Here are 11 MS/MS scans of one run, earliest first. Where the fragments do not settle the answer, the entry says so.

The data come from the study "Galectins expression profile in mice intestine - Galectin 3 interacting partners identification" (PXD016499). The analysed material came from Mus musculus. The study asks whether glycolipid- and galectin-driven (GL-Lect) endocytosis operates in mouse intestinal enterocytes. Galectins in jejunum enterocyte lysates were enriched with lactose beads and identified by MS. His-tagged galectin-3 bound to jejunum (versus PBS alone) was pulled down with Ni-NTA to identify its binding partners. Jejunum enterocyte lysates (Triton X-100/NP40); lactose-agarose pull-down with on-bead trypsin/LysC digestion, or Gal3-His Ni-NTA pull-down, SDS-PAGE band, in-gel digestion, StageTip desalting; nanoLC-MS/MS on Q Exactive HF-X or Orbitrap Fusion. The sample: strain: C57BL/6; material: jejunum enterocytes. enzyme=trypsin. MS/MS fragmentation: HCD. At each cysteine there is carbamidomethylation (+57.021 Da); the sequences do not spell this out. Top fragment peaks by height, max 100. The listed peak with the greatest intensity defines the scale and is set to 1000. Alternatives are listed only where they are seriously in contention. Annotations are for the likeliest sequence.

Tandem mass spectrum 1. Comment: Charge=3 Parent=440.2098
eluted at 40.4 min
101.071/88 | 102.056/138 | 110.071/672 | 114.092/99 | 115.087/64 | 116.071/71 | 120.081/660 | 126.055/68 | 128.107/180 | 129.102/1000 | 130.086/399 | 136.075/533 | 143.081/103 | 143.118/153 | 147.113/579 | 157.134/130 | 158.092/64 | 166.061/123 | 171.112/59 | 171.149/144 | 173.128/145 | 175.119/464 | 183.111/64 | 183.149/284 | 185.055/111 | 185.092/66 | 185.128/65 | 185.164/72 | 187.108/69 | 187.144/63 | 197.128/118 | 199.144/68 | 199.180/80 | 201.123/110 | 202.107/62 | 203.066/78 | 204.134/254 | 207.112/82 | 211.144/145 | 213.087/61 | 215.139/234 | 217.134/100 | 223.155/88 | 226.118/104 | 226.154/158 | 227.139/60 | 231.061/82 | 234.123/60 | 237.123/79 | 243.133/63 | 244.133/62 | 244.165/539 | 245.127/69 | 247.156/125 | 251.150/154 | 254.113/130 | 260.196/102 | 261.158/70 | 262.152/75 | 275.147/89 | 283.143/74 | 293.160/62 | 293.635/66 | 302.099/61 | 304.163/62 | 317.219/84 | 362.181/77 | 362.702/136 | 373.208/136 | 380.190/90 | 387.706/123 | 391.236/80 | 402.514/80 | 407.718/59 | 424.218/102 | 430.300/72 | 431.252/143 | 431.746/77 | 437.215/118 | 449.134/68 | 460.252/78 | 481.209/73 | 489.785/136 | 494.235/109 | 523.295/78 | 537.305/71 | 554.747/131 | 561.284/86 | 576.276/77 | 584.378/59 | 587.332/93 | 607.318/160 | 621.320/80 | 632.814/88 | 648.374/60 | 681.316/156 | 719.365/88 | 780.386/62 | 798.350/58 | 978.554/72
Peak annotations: 175.119 -> y1, 304.163 -> y2, 798.350 -> y6, 481.209 -> y7 2+, 554.747 -> y8 2+, 402.514 -> y9 3+, 211.144 -> b2, 158.092 -> y1-NH3, 183.149 -> a2, 101.071 -> imm. Q, 102.056 -> imm. E, 110.071 -> imm. H, 120.081 -> imm. F, 136.075 -> imm. Y
Top hit: LPFYNQDHER
Confidence: 0.45
Other contenders: another sequence or form [0.55]

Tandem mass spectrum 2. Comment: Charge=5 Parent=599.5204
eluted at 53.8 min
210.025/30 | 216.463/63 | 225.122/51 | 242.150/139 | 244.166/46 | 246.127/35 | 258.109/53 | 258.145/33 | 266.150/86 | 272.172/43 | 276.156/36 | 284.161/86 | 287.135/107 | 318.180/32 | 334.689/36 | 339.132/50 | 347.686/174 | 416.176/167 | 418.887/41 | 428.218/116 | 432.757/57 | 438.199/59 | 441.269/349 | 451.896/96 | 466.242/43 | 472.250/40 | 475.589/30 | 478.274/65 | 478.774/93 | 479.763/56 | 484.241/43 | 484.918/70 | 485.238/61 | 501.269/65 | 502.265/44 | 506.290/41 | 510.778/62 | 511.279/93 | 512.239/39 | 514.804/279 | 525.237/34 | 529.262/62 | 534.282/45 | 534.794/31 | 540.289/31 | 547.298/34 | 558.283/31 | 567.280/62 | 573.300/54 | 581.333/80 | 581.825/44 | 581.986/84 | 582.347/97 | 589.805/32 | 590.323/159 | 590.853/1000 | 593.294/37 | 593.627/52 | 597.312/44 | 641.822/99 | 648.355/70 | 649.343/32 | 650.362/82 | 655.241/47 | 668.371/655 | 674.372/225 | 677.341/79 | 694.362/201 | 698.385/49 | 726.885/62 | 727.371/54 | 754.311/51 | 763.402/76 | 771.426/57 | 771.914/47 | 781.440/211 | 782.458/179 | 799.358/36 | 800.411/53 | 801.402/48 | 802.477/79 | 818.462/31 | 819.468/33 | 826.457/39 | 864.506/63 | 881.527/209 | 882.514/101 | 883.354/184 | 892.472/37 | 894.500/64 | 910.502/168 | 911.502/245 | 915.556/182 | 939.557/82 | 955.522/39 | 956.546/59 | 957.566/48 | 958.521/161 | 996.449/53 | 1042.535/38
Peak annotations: 466.242 -> y4, 567.280 -> y5, 894.500 -> y8, 648.355 -> y12 2+, 771.426 -> y14 2+, 573.300 -> b10 2+, 641.822 -> b11 2+, 428.218 -> b11 3+, 677.341 -> b12 2+, 451.896 -> b12 3+, 726.885 -> b13 2+, 484.918 -> b13 3+, 800.411 -> b14 2+, 763.402 -> y7-H2O
Top hit: DRPHEGTRPVHAVFVSEGKILTTGFSR
Confidence: 0.90
Other contenders: none
Mass error: +0.8 ppm | Bond coverage: 9 of 26

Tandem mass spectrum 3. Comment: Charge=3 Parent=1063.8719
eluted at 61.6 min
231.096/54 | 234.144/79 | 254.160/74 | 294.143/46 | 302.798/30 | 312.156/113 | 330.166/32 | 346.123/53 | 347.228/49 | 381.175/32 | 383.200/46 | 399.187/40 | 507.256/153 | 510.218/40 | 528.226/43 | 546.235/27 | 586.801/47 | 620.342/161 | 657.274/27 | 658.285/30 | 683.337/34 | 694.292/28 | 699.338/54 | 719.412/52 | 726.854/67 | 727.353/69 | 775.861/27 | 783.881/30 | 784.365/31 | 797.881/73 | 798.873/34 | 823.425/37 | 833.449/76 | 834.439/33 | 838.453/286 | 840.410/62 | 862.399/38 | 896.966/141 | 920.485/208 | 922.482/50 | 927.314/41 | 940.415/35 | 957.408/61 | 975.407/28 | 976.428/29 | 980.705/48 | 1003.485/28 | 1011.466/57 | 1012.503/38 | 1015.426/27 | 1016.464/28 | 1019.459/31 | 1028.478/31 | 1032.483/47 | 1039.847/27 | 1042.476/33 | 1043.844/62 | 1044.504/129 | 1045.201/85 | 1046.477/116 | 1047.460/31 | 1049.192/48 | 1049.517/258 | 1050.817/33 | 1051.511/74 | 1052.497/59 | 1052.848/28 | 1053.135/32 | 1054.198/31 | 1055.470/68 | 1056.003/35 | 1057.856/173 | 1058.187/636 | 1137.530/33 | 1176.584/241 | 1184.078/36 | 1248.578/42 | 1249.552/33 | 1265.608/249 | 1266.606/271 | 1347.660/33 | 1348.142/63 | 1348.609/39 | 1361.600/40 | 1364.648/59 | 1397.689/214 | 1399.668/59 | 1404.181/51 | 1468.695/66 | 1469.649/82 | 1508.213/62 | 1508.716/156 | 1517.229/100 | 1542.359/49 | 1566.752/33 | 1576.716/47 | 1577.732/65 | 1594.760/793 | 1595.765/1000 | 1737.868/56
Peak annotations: 838.453 -> y7, 1397.689 -> y12, 699.338 -> y12 2+, 1737.868 -> y15, 1184.078 -> y20 2+, 1248.578 -> y21 2+, 1347.660 -> y23 2+, 1404.181 -> y24 2+, 1468.695 -> y25 2+, 1517.229 -> y26 2+, 254.160 -> b2, 383.200 -> b3, 823.425 -> b7, 726.854 -> b12 2+, 1566.752 -> b13, 783.881 -> b13 2+, 840.410 -> b14 2+, 896.966 -> b15 2+, 1176.584 -> b20 2+, 1508.213 -> b26 2+, 1508.716 -> y26-NH3 2+, 1399.668 -> b24-NH3 2+, 1057.856 -> prec-H2O 3+, 1058.187 -> prec-NH3 3+, 312.156 -> int. PDV, 399.187 -> int. SPDV, 727.353 -> b12 2+ 13C
Top hit: RPEIPTEQSREENLIPYSPDVQVHAER
Confidence: 0.90
Other contenders: none
Mass error: +2.8 ppm | Bond coverage: 12 of 26

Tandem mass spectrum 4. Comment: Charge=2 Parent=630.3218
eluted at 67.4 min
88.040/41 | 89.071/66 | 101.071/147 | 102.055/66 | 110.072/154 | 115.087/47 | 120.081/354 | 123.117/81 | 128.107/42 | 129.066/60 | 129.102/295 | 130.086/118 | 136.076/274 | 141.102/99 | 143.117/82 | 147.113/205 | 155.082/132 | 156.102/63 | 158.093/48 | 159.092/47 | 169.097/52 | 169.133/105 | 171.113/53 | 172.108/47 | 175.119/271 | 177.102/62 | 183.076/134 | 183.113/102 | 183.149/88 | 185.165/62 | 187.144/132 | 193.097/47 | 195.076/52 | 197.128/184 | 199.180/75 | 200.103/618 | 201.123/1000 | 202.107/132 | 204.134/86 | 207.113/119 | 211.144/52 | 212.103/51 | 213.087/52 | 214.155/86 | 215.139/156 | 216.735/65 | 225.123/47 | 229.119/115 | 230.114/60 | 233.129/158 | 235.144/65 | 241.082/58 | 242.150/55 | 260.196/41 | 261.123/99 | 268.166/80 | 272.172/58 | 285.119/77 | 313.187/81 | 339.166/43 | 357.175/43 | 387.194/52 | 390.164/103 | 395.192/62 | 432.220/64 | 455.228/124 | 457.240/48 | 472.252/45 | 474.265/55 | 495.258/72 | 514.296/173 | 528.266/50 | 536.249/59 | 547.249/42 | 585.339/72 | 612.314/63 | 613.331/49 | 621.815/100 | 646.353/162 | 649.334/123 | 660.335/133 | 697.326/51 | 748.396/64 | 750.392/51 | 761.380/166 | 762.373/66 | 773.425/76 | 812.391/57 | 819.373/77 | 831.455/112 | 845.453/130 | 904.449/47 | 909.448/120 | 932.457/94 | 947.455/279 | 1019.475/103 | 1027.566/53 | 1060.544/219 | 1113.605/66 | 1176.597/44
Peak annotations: 175.119 -> y1, 474.265 -> y4, 646.353 -> y6, 761.380 -> y7, 947.455 -> y8, 1060.544 -> y9, 200.103 -> b2, 313.187 -> b3, 158.093 -> y1-NH3, 457.240 -> y4-NH3, 183.076 -> b2-NH3, 697.326 -> b6-H2O, 172.108 -> a2, 621.815 -> prec-NH3 2+, 212.103 -> int. TAG-H2O, 230.114 -> int. TAG, 242.150 -> int. AGL, 88.040 -> imm. D, 101.071 -> imm. Q, 102.055 -> imm. E, 159.092 -> imm. W
Top hit: AQIWDTAGLER
Confidence: 0.95
Other contenders: none
Mass error: -1.2 ppm | Bond coverage: 6 of 10

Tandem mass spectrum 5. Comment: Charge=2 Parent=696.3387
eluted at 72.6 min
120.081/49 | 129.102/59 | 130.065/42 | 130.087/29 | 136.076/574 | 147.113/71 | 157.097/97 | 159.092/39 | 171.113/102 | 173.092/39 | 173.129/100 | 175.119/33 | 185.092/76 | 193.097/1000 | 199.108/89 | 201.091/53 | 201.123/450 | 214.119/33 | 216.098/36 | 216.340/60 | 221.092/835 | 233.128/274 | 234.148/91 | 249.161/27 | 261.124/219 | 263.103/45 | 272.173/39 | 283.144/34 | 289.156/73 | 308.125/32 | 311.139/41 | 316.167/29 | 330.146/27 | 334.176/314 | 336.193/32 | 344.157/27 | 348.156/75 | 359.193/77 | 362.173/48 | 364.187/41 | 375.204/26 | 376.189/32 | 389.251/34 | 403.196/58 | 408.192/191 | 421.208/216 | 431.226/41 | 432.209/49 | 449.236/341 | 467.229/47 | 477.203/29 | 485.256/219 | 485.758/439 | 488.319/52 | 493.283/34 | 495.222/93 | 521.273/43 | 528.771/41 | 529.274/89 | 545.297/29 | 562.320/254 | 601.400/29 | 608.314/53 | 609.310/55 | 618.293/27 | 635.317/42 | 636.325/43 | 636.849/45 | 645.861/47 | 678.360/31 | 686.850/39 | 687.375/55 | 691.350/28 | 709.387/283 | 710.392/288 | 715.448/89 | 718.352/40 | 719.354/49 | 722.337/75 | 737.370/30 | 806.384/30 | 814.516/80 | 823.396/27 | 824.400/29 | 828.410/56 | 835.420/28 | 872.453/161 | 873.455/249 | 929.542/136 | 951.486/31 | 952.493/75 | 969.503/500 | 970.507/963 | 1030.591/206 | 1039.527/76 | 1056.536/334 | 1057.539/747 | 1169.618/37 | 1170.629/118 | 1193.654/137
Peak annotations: 147.113 -> y1, 359.193 -> y3, 722.337 -> y6, 835.420 -> y7, 214.119 -> b2, 129.102 -> y1-H2O, 130.087 -> y1-NH3, 311.139 -> b3-H2O, 120.081 -> imm. F
Top hit: VNDDLISEFPDK
Confidence: 0.90
Other contenders: none
Mass error: +0.9 ppm | Bond coverage: 5 of 11
Looks chimeric with: TPYTDVNIVTIR (2+), giving 175.119 -> y1, 199.108 -> b2, 362.173 -> b3, 389.251 -> y3, 488.319 -> y4, 601.400 -> y5, 715.448 -> y6, 814.516 -> y7, 929.542 -> y8, 1030.591 -> y9, 1193.654 -> y10

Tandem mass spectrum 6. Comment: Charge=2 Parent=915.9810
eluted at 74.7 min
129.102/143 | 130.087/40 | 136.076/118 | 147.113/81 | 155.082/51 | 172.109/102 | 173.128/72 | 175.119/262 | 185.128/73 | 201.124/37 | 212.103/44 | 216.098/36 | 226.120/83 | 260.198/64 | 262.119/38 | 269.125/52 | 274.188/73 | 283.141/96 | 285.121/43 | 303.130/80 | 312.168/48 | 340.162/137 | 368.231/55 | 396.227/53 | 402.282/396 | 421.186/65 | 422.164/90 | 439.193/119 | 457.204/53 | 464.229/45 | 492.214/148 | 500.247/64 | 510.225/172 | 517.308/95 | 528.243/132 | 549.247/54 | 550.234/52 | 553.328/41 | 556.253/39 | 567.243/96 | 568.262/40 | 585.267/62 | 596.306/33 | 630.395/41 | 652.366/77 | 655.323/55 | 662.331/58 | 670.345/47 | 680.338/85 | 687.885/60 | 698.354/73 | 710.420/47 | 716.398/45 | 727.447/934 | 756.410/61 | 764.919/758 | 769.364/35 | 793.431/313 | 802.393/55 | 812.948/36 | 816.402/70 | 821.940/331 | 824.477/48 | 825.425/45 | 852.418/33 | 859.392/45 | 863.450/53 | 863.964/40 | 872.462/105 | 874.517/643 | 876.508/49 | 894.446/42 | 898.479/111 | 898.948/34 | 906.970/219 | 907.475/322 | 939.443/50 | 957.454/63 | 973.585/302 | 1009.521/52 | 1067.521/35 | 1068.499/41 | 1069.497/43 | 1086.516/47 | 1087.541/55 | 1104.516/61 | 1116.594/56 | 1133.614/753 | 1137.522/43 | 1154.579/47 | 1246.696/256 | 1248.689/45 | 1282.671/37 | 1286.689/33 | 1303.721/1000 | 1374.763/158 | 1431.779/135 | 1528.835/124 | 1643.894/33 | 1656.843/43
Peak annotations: 175.119 -> y1, 274.188 -> y2, 402.282 -> y3, 517.308 -> y4, 630.395 -> y5, 727.447 -> y6, 874.517 -> y7, 973.585 -> y8, 1133.614 -> y9, 1246.696 -> y10, 1303.721 -> y11, 652.366 -> y11 2+, 1374.763 -> y12, 687.885 -> y12 2+, 1431.779 -> y13, 716.398 -> y13 2+, 1528.835 -> y14, 764.919 -> y14 2+, 793.431 -> y15 2+, 821.940 -> y16 2+, 872.462 -> y17 2+, 303.130 -> b4, 457.204 -> b6, 528.243 -> b7, 585.267 -> b8, 698.354 -> b9, 957.454 -> b11, 1104.516 -> b12, 1656.843 -> b17, 710.420 -> y6-NH3, 1116.594 -> y9-NH3, 1286.689 -> y11-NH3, 756.410 -> y14-NH3 2+, 863.450 -> y17-H2O 2+, 285.121 -> b4-H2O, 439.193 -> b6-H2O, 510.225 -> b7-H2O, 680.338 -> b9-H2O, 939.443 -> b11-H2O, 1086.516 -> b12-H2O, 500.247 -> a7, 906.970 -> prec-H2O 2+, 907.475 -> prec-NH3 2+, 155.082 -> int. GP, 212.103 -> int. GGP, 216.098 -> int. TGG, 226.120 -> int. PGA, 269.125 -> int. GGPG, 283.141 -> int. GPGA, 396.227 -> int. PGAGL, 556.253 -> int. PGAGLC
Top hit: STGGPGAGLCVFPLDKVR
Confidence: 0.99
Other contenders: none
Mass error: +0.9 ppm | Bond coverage: 17 of 17

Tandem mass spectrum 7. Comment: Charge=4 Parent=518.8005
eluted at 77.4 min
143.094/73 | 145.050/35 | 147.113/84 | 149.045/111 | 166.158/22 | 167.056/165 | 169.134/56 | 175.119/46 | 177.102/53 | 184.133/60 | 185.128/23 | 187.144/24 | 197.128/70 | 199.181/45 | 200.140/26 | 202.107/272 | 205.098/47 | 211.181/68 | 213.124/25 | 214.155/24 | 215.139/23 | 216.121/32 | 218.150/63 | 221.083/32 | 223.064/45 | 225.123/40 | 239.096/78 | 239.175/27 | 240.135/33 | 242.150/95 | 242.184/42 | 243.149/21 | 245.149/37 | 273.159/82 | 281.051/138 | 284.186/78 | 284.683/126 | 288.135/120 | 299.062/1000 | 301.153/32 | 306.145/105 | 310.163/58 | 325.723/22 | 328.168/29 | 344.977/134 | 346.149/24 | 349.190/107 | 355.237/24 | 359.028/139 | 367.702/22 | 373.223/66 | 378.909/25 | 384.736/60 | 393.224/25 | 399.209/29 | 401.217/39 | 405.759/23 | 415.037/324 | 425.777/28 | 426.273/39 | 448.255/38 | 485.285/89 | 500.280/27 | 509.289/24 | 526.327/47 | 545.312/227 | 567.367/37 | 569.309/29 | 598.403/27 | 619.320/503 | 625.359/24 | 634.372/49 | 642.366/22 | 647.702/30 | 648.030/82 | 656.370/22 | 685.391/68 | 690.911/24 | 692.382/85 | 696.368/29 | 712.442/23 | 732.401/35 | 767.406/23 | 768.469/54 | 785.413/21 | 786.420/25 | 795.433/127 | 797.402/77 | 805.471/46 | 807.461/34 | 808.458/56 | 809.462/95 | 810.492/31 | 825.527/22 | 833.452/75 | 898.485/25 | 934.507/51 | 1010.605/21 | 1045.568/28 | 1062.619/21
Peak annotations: 147.113 -> y1, 218.150 -> y2, 349.190 -> y3, 448.255 -> y4, 545.312 -> y5, 273.159 -> y5 2+, 692.382 -> y6, 805.471 -> y7, 934.507 -> y8, 1062.619 -> y9, 795.433 -> y14 2+, 242.150 -> b2, 355.237 -> b3, 768.469 -> b7, 384.736 -> b7 2+, 1010.605 -> b9, 634.372 -> b11 2+, 690.911 -> b12 2+, 200.140 -> y2-H2O, 216.121 -> y4-NH3 2+, 1045.568 -> y9-NH3, 786.420 -> y14-H2O 2+, 225.123 -> b2-NH3, 625.359 -> b11-H2O 2+, 214.155 -> a2
Top hit: IQLKPTSIEKEIFPVMAK
Confidence: 0.99
Other contenders: none
Mass error: -1.1 ppm | Bond coverage: 13 of 17

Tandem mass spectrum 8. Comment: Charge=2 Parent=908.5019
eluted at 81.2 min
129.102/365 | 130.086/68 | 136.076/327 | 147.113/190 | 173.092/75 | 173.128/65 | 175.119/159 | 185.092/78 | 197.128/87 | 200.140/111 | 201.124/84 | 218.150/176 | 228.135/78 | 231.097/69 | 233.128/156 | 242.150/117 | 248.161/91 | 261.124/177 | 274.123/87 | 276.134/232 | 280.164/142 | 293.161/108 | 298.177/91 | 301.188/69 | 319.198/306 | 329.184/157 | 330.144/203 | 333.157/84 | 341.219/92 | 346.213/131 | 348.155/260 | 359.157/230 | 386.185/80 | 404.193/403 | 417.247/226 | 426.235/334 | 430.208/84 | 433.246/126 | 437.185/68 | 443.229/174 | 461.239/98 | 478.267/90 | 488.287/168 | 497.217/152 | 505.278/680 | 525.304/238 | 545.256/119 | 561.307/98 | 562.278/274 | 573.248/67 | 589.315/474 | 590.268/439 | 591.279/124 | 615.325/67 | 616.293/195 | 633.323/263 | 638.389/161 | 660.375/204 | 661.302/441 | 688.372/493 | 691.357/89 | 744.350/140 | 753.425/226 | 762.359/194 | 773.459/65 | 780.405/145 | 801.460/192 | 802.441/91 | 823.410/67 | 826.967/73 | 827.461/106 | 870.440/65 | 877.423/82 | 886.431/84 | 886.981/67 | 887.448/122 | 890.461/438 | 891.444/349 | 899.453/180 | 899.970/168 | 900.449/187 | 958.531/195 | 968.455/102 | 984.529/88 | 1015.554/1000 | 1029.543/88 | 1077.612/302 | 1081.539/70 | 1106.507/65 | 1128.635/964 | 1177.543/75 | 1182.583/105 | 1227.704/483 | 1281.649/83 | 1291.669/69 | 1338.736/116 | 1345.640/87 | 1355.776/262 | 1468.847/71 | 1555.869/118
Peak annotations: 147.113 -> y1, 218.150 -> y2, 346.213 -> y3, 417.247 -> y4, 488.287 -> y5, 958.531 -> y10, 1015.554 -> y11, 1128.635 -> y12, 1227.704 -> y13, 1355.776 -> y14, 1468.847 -> y15, 1555.869 -> y16, 826.967 -> y17 2+, 261.124 -> b2, 348.155 -> b3, 461.239 -> b4, 688.372 -> b6, 801.460 -> b7, 1029.543 -> b10, 129.102 -> y1-H2O, 130.086 -> y1-NH3, 200.140 -> y2-H2O, 201.124 -> y2-NH3, 329.184 -> y3-NH3, 1338.736 -> y14-NH3, 330.144 -> b3-H2O, 443.229 -> b4-H2O, 233.128 -> a2, 433.246 -> a4, 660.375 -> a6, 773.459 -> a7, 228.135 -> int. IGG, 280.164 -> int. PSL-H2O, 298.177 -> int. PSL, 341.219 -> int. LQV, 426.235 -> int. PSLQ, 525.304 -> int. PSLQV, 638.389 -> int. PSLQVI, 136.076 -> imm. Y, 827.461 -> y17 2+ 13C
Top hit: YPSLQVIGGNVVTAAQAK
Confidence: 0.99
Other contenders: none
Mass error: +0.1 ppm | Bond coverage: 14 of 17
Looks chimeric with: TEQIYTLNM(+15.99)QLDFGK (2+), giving 231.097 -> b2, 359.157 -> b3, 968.455 -> y8, 1081.539 -> y9, 1182.583 -> y10, 1345.640 -> y11

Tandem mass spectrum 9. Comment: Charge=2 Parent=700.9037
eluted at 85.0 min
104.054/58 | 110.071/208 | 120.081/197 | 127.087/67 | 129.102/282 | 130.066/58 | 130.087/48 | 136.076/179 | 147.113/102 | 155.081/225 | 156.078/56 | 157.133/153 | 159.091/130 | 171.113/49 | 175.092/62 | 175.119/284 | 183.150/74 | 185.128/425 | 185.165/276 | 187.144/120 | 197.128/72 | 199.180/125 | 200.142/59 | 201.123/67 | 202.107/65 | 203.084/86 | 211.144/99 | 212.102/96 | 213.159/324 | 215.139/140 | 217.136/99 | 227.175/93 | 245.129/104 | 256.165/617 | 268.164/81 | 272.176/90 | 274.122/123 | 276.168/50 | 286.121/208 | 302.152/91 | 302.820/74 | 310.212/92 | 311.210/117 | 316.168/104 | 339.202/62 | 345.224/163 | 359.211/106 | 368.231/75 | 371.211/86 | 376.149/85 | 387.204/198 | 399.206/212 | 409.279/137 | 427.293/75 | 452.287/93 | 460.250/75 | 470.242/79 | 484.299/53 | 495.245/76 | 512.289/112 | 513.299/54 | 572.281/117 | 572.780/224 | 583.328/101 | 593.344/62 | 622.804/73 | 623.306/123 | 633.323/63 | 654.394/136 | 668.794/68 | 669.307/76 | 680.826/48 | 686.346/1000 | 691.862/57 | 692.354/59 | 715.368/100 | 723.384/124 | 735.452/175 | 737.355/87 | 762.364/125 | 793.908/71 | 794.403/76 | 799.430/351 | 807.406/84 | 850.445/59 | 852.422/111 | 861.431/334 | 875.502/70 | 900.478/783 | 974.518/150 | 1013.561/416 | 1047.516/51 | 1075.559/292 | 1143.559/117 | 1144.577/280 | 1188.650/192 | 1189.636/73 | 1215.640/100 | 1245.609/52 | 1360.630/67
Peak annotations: 175.119 -> y1, 276.168 -> y2, 633.323 -> y5, 762.364 -> y6, 861.431 -> y7, 974.518 -> y8, 1075.559 -> y9, 1188.650 -> y10, 213.159 -> b2, 427.293 -> b4, 387.204 -> y3-H2O, 409.279 -> b4-H2O, 185.165 -> a2
Top hit: IVITIVEEVETR
Confidence: 0.99
Other contenders: none
Mass error: +0.4 ppm | Bond coverage: 8 of 11
Looks chimeric with: IPGMLIIDTPGHESFSNLR (3+), giving 211.144 -> b2, 268.164 -> b3, 399.206 -> b4, 512.289 -> b5, 723.384 -> y6, 852.422 -> y7, 1143.559 -> y10

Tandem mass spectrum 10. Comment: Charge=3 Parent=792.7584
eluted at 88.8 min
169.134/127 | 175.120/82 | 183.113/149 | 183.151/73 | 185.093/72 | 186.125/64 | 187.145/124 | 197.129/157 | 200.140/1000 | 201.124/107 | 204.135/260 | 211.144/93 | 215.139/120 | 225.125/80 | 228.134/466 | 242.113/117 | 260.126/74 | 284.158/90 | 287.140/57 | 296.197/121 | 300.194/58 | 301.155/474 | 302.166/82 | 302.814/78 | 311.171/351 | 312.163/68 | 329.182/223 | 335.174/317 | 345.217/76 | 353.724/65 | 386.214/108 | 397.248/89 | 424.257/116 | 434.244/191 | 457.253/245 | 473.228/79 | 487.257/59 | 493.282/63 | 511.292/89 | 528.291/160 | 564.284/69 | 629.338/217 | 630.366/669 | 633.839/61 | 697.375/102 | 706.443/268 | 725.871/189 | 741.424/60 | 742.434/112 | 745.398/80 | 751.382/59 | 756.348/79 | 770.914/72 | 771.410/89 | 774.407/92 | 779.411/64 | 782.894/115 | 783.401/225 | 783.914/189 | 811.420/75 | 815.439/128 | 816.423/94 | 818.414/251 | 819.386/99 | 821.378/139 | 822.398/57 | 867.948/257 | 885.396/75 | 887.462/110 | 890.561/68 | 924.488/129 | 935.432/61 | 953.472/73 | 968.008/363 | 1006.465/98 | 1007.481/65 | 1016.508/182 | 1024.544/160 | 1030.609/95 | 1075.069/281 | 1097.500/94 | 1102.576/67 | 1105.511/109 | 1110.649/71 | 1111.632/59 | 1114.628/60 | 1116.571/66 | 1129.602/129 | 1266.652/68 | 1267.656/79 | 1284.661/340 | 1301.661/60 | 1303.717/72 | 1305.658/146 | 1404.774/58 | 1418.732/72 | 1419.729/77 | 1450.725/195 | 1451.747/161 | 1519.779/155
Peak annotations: 204.135 -> y2, 335.174 -> y3, 434.244 -> y4, 630.366 -> y6, 745.398 -> y7, 816.423 -> y8, 887.462 -> y9, 1016.508 -> y10, 1129.602 -> y11, 1266.652 -> y12, 1450.725 -> y14, 725.871 -> y14 2+, 782.894 -> y15 2+, 818.414 -> y16 2+, 867.948 -> y17 2+, 924.488 -> y18 2+, 968.008 -> y19 2+, 1024.544 -> y20 2+, 1075.069 -> y21 2+, 228.134 -> b2, 329.182 -> b3, 186.125 -> y2-H2O, 311.171 -> b3-H2O, 424.257 -> b4-H2O, 511.292 -> b5-H2O, 200.140 -> a2, 169.134 -> int. PV-CO, 183.113 -> int. LS-H2O, 185.093 -> int. PS, 187.145 -> int. IT-CO, 197.129 -> int. PV, 201.124 -> int. LS, 215.139 -> int. IT, 296.197 -> int. PVV, 300.194 -> int. SLV, 1267.656 -> y12 13C
Top hit: NITLSLVANPSHLEAADPVVMGK
Confidence: 0.99
Other contenders: none
Mass error: +0.6 ppm | Bond coverage: 18 of 22

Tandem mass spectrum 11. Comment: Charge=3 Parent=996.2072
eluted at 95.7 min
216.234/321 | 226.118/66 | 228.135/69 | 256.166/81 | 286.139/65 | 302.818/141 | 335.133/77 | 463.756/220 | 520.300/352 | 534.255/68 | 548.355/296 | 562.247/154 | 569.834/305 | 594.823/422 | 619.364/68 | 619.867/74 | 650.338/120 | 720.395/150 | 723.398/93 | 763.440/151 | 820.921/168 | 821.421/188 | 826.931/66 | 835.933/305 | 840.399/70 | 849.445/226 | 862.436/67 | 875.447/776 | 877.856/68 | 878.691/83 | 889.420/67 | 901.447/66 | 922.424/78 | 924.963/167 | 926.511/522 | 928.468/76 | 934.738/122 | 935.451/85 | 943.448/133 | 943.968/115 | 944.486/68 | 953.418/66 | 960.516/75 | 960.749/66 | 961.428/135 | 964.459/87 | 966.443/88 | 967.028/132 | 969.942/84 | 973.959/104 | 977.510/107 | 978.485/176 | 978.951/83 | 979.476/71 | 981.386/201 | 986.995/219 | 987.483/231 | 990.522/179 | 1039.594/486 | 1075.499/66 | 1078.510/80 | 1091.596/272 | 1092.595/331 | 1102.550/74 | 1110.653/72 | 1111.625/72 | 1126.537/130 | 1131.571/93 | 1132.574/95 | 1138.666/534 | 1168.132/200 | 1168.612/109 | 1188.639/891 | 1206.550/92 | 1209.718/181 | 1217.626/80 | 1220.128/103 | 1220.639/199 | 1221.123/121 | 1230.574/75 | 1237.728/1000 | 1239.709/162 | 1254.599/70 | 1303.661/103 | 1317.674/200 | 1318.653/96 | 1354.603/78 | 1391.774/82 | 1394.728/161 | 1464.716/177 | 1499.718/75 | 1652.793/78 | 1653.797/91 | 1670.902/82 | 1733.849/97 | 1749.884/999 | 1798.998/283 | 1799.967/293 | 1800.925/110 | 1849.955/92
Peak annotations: 548.355 -> y4, 720.395 -> y6, 849.445 -> y7, 1091.596 -> y9, 1188.639 -> y10, 594.823 -> y10 2+, 1317.674 -> y11, 826.931 -> y14 2+, 1749.884 -> y15, 875.447 -> y15 2+, 924.963 -> y16 2+, 763.440 -> b7, 926.511 -> b8, 463.756 -> b8 2+, 1039.594 -> b9, 520.300 -> b9 2+, 1138.666 -> b10, 569.834 -> b10 2+, 1237.728 -> b11, 619.364 -> b11 2+, 1798.998 -> b16, 1220.128 -> b22 2+, 960.516 -> y8-NH3, 650.338 -> y11-H2O 2+, 1168.612 -> y20-NH3 2+, 990.522 -> prec-NH3 3+, 286.139 -> int. PST, 562.247 -> int. PSTFE, 619.867 -> b11 2+ 13C, 1092.595 -> y9 13C, 1220.639 -> b22 2+ 13C
Top hit: IRLPPGEYIVVPSTFEPNKEGDFLLR
Confidence: 0.90
Other contenders: none
Mass error: +1.1 ppm | Bond coverage: 12 of 25